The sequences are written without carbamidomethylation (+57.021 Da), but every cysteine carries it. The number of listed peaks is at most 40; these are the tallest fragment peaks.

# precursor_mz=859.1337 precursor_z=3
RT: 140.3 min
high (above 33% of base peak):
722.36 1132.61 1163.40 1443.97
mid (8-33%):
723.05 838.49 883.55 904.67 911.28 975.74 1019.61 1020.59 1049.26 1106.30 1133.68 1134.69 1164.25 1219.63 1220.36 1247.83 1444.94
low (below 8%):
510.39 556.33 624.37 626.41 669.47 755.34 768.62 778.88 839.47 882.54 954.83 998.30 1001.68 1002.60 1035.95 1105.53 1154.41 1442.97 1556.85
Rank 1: HIDLFETYIPVIDK(+8.01)DVLTGWGK(+8.01)
P(correct): 0.99
Modifications: a heavy SILAC label on K14 and a heavy SILAC label on K22
Theoretical neutral mass: 2574.3705 Da
Mass error: +3.4 ppm
Matched intensity: 71%
Backbone bonds with an ion: 12 of 21
Neutral mass: 2574.379 Da
Residues the ladder does not order: T7-I9, P10-V11, I12-K14, T18-K22
Explained peaks: {"y5": 556.33, "y11^2": 624.37, "b5": 626.41, "y6": 669.47, "y13^2": 722.36, "b6": 755.34, "y7": 768.62, "y8": 883.55, "b15^2": 904.67, "y16^2": 911.28, "y17^2": 975.74, "y9 or b8": 1019.61, "y18^2": 1049.26, "y19^2": 1105.53, "b9": 1132.61, "b9 13C": 1133.68, "y20-18^2": 1154.41, "y20^2": 1163.40, "y21^2": 1219.63, "y11": 1247.83, "y13": 1443.97, "y13 13C": 1444.94}

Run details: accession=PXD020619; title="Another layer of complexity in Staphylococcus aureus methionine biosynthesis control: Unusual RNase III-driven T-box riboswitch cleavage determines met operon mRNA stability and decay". Organism of origin: Staphylococcus aureus subsp. aureus str. Newman. The protein sample was treated with trypsin for digestion. Fragmentation type: CID. MS2 resolution: low (0.5 m/z tolerance).